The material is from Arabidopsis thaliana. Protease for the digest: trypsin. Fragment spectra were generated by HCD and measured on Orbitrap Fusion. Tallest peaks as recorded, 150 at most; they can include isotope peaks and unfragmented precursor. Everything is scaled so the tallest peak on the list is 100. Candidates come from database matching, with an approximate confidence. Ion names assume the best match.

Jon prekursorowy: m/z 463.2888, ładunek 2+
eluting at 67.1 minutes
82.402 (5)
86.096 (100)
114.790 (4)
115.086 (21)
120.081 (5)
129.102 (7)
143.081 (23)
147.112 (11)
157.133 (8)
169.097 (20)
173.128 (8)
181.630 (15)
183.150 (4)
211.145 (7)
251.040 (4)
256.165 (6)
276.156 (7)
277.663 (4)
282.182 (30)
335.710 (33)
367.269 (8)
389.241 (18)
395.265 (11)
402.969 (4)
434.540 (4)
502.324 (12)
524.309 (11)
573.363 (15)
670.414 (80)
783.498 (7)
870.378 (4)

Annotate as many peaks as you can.
86.096 → immonium L/I
115.086 → a2+
129.102 → y1-H2O+
143.081 → b2+
147.112 → y1+
169.097 → int PA
183.150 → int LP-CO
211.145 → int LP
256.165 → b3+
276.156 → y2+
282.182 → int ALP
335.710 → y6++
389.241 → y3+
395.265 → int LPAI
502.324 → y4+
524.309 → int PAILE
573.363 → y5+
670.414 → y6+
783.498 → y7+

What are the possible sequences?
AALPAILEK, 0.99

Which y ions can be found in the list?
y1, y2, y3, y4, y5, y6 and y7.

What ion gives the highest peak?
It is immonium L/I at m/z 86.096: the immonium ion of leucine or isoleucine.

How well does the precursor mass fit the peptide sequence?
With a calculated m/z of 463.2895, the error comes to -1.5 ppm.

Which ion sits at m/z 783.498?
The m/z 783.498 peak is y7+, meaning the last 7 residues (LPAILEK), charge 1+.